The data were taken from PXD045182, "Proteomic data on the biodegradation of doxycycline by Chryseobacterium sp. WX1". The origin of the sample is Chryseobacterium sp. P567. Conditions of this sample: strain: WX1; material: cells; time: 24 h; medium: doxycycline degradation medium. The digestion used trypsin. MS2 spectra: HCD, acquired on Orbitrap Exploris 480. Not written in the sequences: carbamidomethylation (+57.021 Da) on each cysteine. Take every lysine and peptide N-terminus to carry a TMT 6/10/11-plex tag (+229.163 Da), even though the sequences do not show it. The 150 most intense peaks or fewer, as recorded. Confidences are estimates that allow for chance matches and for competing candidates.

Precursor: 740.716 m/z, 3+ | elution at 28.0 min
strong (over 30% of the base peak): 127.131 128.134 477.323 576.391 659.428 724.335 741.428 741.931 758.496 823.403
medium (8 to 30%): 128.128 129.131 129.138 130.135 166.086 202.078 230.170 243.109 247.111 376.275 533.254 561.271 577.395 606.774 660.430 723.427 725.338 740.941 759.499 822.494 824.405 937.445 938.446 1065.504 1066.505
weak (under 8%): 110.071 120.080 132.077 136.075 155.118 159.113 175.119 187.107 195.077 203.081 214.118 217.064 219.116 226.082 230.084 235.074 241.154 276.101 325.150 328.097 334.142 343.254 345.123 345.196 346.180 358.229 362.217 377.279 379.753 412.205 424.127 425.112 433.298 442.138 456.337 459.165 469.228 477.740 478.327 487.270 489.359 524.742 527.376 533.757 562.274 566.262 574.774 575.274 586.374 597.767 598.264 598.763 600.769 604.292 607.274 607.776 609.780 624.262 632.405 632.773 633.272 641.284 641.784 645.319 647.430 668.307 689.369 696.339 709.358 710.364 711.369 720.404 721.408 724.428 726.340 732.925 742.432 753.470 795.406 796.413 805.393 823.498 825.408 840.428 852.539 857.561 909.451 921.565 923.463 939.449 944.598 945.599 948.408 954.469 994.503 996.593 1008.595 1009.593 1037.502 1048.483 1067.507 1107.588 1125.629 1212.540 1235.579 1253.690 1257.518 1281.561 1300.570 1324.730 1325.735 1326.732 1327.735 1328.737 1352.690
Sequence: DSEYVNQM[+15.9949]SVVM[+15.9949]VTK, very strong
Modifications: oxidation on M8 and oxidation on M12 | Theoretical neutral mass: 2219.1220 Da | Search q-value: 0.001 | Order not fixed by the main ion series: S2-E3
Fragment annotation: reporter = 127.131 | reporter = 128.128 | reporter = 128.134 | reporter = 129.131 | reporter = 129.138 | reporter = 130.135 | immonium Y = 136.075 | int SV-28 = 159.113 | int SV = 187.107 | int VN = 214.118 | int M[+15.9949]S-18 = 217.064 | int VM[+15.9949]-28 = 219.116 | whole tag = 230.170 | int M[+15.9949]S = 235.074 | int NQ = 243.109 | int VM[+15.9949] = 247.111 | int QM[+15.9949] = 276.101 | int M[+15.9949]SV = 334.142 | b1 = 345.196 | int VVM[+15.9949] = 346.180 | y4(2+) = 362.217 | y1 = 376.275 | y1 iso1 = 377.279 | y2 = 477.323 | y2 iso1 = 478.327 | b3 = 561.271 | b3 iso1 = 562.274 | y3 = 576.391 | y3 iso1 = 577.395 | y4-64 = 659.428 | y4-64 iso1 = 660.430 | a4 = 696.339 | y4 = 723.427 | b4 = 724.335 | y4 iso1 = 724.428 | b4 iso1 = 725.338 | b4 iso2 = 726.340 | y5-64 = 758.496 | y5-64 iso1 = 759.499 | a5 = 795.406 | a5 iso1 = 796.413 | b5-18 = 805.393 | y5 = 822.494 | b5 = 823.403 | y5 iso1 = 823.498 | b5 iso1 = 824.405 | b5 iso2 = 825.408 | y6-64 = 857.561 | a6 = 909.451 | y6 = 921.565 | b6 = 937.445 | b6 iso1 = 938.446 | b6 iso2 = 939.449 | y7-64 = 944.598 | y7-64 iso1 = 945.599 | y7 = 1008.595 | y7 iso1 = 1009.593 | b7-17 = 1048.483 | b7 = 1065.504 | b7 iso1 = 1066.505 | b7 iso2 = 1067.507 | b8 = 1212.540 | b9-64 = 1235.579 | b9-18 = 1281.561